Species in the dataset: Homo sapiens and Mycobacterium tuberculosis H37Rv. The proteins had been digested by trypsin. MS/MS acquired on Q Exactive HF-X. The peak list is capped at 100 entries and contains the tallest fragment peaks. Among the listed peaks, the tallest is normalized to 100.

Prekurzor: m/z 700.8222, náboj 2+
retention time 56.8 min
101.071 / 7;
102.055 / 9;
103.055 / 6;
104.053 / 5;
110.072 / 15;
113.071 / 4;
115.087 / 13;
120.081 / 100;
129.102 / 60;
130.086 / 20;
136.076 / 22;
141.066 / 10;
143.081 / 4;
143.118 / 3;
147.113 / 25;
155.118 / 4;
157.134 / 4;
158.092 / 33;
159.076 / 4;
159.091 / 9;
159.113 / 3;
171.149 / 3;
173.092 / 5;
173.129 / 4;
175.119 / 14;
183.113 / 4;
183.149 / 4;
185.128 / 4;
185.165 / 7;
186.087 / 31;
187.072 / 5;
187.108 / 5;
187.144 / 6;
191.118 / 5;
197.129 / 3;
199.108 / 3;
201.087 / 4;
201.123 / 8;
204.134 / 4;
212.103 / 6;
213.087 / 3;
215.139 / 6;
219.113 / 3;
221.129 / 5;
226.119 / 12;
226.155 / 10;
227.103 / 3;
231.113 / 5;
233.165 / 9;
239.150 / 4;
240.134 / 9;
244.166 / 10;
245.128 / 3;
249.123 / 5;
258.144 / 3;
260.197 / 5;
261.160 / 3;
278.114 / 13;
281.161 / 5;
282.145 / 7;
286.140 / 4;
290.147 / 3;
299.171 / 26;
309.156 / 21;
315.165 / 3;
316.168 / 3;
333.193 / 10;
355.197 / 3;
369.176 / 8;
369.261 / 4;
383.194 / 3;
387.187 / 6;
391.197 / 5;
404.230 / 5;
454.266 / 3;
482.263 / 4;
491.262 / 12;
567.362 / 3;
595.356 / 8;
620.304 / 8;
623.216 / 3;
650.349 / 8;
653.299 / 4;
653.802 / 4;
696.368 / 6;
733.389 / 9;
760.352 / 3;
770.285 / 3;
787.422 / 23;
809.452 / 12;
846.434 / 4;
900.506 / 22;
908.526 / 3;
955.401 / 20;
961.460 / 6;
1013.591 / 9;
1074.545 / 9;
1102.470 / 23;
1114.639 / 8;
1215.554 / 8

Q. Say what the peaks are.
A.
y1: 147.11
y2: 333.19
y3: 404.23
y4: 491.26
y5: 620.30
y6: 733.39
y7: 955.40
y8: 1102.47
y9: 1215.55
b2: 186.09
b3: 299.17
y1-H2O: 129.10
y1-NH3: 130.09
y2-NH3: 316.17
b3-H2O: 281.16
b3-NH3: 282.15
a2: 158.09
Imm-E: 102.06
Imm-F: 120.08
Imm-W: 159.09

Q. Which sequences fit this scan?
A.
#1 NALFC(+119.00)LESAWK [90%]

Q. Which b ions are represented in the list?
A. b2 and b3.

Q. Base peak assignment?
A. That peak, m/z 120.081, is Imm-F: the immonium ion of phenylalanine.

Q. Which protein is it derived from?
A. Alpha-2-macroglobulin (A2M, P01023, Homo sapiens), residues 1123 to 1133.

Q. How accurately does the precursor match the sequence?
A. Since the calculated m/z is 700.8205, the error works out to +2.4 ppm.